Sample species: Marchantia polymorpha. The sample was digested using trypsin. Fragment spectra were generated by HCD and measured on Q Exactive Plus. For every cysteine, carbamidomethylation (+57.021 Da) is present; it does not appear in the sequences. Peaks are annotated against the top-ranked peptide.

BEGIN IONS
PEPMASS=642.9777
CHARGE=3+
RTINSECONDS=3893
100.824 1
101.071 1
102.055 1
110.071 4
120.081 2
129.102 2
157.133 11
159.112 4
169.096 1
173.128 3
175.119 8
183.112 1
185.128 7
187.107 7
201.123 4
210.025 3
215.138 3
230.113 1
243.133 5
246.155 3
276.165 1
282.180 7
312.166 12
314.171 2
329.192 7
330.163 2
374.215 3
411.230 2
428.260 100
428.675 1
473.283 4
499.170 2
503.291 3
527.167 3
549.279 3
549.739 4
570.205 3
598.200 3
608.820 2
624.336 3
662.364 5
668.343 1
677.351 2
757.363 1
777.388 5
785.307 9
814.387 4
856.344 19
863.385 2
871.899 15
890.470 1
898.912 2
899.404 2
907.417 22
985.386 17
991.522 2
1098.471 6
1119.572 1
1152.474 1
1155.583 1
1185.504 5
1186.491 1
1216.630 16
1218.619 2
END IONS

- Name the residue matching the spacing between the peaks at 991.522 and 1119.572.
  The residue matching the gap of 128.050 is glutamine (Q), residue mass 128.059.

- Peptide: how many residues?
  The peptide has 16 residues.

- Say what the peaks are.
  175.119 → y1 +R
276.165 → y2 +T
549.279 → y4 +CI
662.364 → y5 +I
777.388 → y6 +D
890.470 → y7 +I
991.522 → y8 +T
1119.572 → y9 +Q
1216.630 → y10 +P
608.820 → y10^2
677.351 → y11^2 +H
757.363 → y12^2 +C
814.387 → y13^2 +N
871.899 → y14^2 +D
907.417 → y15^2 +A
185.128 → b2 +IA
668.343 → y11-H2O^2
863.385 → y14-NH3^2
898.912 → y15-NH3^2
157.133 → a2
330.163 → internal-TID
527.167 → internal-DNCH
101.071 → immonium Q
110.071 → immonium H

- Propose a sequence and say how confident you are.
  IADNCHPQTIDICITR
Confidence: 99%

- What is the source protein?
  Glycine cleavage system P protein (AXG93_1062s1130, A0A176W5Y8), residues 245 to 260.

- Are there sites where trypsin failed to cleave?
  None.

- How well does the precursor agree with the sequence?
  That is an error of +1.3 ppm, since the calculated m/z is 642.9769.